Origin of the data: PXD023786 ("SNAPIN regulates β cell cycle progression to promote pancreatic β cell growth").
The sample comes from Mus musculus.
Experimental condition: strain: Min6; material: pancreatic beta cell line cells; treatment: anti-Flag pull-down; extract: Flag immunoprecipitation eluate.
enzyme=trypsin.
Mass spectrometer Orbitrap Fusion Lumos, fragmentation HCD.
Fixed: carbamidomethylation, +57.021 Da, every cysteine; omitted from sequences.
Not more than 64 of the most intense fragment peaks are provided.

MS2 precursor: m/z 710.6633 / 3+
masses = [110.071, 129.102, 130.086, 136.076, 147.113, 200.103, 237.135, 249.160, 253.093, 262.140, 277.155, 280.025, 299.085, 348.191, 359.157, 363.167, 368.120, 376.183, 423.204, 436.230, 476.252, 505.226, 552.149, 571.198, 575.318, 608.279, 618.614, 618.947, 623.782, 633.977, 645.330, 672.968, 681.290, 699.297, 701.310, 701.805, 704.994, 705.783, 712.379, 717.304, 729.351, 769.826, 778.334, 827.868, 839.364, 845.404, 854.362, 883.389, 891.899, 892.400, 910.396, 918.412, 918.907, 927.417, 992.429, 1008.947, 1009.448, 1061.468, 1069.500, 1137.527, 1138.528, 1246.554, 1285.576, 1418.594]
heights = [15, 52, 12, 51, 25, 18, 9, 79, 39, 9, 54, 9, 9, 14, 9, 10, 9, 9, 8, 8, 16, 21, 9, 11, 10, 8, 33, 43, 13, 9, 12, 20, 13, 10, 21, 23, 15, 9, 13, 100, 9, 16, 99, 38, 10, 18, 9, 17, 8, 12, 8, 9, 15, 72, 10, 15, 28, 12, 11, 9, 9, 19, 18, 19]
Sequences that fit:
1) LYAQVHGN(+0.98)GQSEKPDENDK | 98%
Modifications: deamidation on N8
Theoretical neutral mass: 2128.9661 Da
Precursor error: +0.9 ppm
Share of listed intensity explained: 85%
Cleavages seen: 15 of 18
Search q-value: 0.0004
Source protein: Tetratricopeptide repeat protein 27 (Ttc27, Q8CD92)
Neutral mass: 2128.968 Da
Ions assigned: 717.304 is y6 | 778.334 is y14++ | 249.160 is a2 | 927.417 is y17++ | 277.155 is b2 | 129.102 is y1-H2O | 136.076 is Y immonium | 618.947 is y17+++ isotope | 827.868 is y15++ | 618.614 is y17+++ | 1009.448 is y18++ isotope | 147.113 is y1 | 505.226 is y4 | 672.968 is y18+++ | 1418.594 is y13 | 1246.554 is y11 | 845.404 is y7 | 200.103 is int AQ | 1285.576 is b12 | 883.389 is y16-NH3++ | 769.826 is y14-NH3++ | 476.252 is b4 | 704.994 is precursor-NH3+++ | 1008.947 is y18++ | 918.907 is y17-NH3++ | 110.071 is H immonium | 348.191 is b3 | 681.290 is y12++ | 712.379 is b6 | 623.782 is y11++ | 130.086 is y1-NH3 | 1061.468 is y9 | 892.400 is y16++ isotope | 1069.500 is b10 | 571.198 is int PDEND | 363.167 is int YAQ | 575.318 is b5 | 699.297 is y6-H2O | 992.429 is b18++ | 376.183 is y3 | 262.140 is y2 | 237.135 is int VH | 1138.528 is b11-H2O | 918.412 is y17-H2O++ | 359.157 is y6++ | 436.230 is int AQVH | 423.204 is y7++ | 891.899 is y16++